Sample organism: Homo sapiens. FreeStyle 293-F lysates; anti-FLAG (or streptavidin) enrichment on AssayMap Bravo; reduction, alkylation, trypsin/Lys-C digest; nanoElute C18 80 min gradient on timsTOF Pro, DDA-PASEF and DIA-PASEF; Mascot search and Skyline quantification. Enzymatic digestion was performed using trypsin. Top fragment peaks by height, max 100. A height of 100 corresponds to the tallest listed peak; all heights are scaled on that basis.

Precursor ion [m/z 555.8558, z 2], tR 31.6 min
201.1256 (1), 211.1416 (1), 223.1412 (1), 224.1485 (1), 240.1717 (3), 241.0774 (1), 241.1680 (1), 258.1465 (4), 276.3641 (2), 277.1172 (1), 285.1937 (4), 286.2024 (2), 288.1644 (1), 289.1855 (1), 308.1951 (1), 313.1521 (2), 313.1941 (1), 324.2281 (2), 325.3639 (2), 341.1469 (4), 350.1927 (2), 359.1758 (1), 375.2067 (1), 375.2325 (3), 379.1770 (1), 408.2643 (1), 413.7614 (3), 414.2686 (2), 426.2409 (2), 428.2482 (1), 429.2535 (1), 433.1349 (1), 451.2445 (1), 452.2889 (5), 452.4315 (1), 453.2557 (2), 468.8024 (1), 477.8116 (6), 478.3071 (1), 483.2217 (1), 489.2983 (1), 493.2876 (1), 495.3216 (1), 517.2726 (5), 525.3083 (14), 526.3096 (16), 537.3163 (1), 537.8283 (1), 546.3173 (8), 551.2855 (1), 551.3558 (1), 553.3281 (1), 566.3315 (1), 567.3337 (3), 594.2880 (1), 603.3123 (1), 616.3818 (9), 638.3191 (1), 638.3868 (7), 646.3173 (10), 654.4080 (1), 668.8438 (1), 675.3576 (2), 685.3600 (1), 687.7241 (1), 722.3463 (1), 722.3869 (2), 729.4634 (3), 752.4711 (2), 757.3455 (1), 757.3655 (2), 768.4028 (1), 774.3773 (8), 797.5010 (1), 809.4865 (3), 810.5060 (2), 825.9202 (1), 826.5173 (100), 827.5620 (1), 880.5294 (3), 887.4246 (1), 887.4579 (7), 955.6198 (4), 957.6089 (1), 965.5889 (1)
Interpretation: [Carbamidomethyl]-VKPLLQVTR
Est. probability: 80%
Next best: -
Neutral mass: 1109.697 Da
Ion assignments: 375.2325 (y3); 616.3818 (y5); 729.4634 (y6); 826.5173 (y7); 413.7614 (y7 2+); 477.8116 (y8 2+); 285.1937 (b2); 495.3216 (b4); 468.8024 (b8 2+); 809.4865 (y7-NH3); 478.3071 (b4-NH3); 201.1256 (int VT); 324.2281 (int PLL); 452.2889 (int PLLQ); 551.3558 (int PLLQV)